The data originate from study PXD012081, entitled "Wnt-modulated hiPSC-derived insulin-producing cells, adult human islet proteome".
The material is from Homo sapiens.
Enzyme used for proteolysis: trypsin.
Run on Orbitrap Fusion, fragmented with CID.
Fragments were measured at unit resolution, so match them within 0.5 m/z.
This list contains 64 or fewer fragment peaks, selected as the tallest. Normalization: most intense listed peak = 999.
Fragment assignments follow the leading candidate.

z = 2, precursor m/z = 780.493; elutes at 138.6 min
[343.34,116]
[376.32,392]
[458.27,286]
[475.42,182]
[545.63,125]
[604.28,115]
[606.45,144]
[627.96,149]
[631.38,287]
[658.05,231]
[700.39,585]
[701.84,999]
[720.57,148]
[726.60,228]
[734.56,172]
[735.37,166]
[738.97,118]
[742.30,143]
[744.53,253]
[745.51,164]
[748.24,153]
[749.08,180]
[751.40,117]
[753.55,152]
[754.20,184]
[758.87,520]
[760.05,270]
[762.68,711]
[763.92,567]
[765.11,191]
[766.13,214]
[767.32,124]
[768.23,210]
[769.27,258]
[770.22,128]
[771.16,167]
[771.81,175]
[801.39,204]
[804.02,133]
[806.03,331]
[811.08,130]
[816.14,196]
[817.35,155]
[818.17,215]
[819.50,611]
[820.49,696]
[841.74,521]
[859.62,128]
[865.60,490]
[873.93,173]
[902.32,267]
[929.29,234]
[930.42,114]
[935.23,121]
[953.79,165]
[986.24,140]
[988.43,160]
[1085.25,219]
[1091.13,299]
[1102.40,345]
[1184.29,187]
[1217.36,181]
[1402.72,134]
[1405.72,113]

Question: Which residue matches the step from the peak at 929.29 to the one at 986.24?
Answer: With a residue mass of 57.02, glycine (G) matches the gap of 56.95.

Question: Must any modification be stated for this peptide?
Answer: Yes, the peptide bears a TMT 6/10/11-plex tag on the N-terminus and a TMT 6/10/11-plex tag on K11.

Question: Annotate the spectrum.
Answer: 376.32 (y1), 631.38 (y4), 801.39 (y6), 902.32 (y7), 1102.40 (y9), 1217.36 (y10), 658.05 (b4), 816.14 (b6), 929.29 (b7), 986.24 (b8), 1085.25 (b9), 1184.29 (b10), 458.27 (b2 or y2-NH3), 771.16 (precursor-H2O^2), 930.42 (b7 iso1)

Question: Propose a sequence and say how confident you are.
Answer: (tmt)-IDSLTGLGVVK(tmt) (prob. 99%)

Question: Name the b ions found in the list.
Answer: b4, b6, b7, b8, b9 and b10.

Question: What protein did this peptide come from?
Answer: E3 ubiquitin-protein ligase HERC2 (HERC2, O95714), residues 4191 to 4201.

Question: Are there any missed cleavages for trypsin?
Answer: Missed sites: 0.